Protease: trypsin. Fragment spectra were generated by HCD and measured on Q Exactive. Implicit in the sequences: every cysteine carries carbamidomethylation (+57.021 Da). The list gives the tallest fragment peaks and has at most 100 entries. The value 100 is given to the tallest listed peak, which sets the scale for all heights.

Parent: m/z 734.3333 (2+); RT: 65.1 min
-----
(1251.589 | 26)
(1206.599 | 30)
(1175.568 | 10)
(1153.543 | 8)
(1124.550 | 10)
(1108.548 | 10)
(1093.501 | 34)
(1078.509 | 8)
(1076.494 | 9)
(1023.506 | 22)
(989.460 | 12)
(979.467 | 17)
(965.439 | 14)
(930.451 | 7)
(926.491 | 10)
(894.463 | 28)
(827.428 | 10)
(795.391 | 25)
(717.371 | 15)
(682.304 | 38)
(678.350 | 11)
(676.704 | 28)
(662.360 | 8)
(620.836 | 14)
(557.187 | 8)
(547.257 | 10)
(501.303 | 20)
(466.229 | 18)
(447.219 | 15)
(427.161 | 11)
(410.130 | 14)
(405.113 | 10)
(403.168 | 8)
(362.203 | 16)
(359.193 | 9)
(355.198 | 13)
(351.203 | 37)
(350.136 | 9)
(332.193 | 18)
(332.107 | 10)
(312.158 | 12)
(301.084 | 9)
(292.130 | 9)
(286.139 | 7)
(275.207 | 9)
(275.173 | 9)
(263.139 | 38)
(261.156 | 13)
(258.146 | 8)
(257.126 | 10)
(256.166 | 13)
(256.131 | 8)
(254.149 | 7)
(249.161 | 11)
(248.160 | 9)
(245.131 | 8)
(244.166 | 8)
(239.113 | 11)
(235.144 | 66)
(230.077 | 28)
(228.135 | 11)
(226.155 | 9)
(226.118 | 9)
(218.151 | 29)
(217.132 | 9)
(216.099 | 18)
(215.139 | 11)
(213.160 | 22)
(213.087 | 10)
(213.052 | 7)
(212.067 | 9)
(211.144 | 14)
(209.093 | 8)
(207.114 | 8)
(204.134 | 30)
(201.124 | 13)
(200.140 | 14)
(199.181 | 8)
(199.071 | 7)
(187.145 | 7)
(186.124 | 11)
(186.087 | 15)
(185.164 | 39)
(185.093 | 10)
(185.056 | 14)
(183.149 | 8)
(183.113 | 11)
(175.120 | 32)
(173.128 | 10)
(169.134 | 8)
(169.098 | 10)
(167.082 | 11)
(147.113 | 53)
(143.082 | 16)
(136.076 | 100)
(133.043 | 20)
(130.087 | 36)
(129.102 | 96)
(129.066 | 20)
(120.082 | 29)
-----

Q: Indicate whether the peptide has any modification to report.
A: The answer is no.

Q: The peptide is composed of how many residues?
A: Length: 13 residues.

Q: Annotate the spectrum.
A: 147.113 (y1); 204.134 (y2); 351.203 (y3); 466.229 (y4); 682.304 (y6); 795.391 (y7); 894.463 (y8); 1023.506 (y9); 1124.550 (y10); 230.077 (b2); 129.102 (y1-H2O); 130.087 (y1-NH3); 186.124 (y2-H2O); 212.067 (b2-H2O); 213.052 (b2-NH3); 427.161 (b4-H2O); 557.187 (b5-NH3); 332.107 (int(SED)); 120.082 (Imm-F)

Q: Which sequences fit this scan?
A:
- DNNTEVLSEDFGK: 0.99

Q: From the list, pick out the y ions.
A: y1, y2, y3, y4, y6, y7, y8, y9 and y10.

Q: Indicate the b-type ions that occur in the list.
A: b2.

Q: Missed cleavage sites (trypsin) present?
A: None were missed.

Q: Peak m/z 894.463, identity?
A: m/z 894.463, ion y8, the last 8 residues (VLSEDFGK), charge 1+.